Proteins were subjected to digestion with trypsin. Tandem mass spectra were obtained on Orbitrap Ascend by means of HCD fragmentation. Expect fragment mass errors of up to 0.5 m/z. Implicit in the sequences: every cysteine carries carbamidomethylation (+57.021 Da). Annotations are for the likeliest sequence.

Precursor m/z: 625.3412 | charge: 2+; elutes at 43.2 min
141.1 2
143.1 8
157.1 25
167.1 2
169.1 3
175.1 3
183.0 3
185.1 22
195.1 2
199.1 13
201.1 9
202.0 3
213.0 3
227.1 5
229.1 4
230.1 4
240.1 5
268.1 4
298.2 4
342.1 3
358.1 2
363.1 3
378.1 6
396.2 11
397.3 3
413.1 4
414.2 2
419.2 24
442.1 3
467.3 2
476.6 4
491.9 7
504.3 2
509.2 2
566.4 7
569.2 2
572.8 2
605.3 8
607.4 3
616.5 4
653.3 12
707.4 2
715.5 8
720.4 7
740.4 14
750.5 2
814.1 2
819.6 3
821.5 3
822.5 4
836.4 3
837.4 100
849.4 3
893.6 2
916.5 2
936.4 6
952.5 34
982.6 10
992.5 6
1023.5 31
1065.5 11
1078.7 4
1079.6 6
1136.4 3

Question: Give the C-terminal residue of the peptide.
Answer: It is arginine (R).

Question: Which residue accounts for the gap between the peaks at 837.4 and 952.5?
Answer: A residue mass of 115.0, that of aspartate (D), matches the observed gap of 115.1.

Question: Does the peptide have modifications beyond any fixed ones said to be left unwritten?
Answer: Yes. On the peptide: a heavy SILAC label on R12.

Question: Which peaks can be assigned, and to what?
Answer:
a2: 157.1
y1 or b2: 185.1
b3: 298.2
y3-H2O: 378.1
y3: 396.2
y3 M+1: 397.3
b4: 413.1
y8++: 419.2
y4: 509.2
y5: 566.4
y6: 653.3
y7: 740.4
b9-H2O: 836.4
y8: 837.4
y9: 952.5
y10 or b11: 1065.5

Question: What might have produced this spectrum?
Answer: ALIDPSSGLPNR[Label:13C(6)15N(4)] - confident, 99%

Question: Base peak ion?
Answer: mz=837.4; ion=y8; description=the last 8 residues (PSSGLPNR), charge 1+

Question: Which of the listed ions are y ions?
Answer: y3, y4, y5, y6, y7, y8 and y9.

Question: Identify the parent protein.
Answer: Proteasome inhibitor PI31 subunit (PSMF1, Q92530), residues 220 to 231.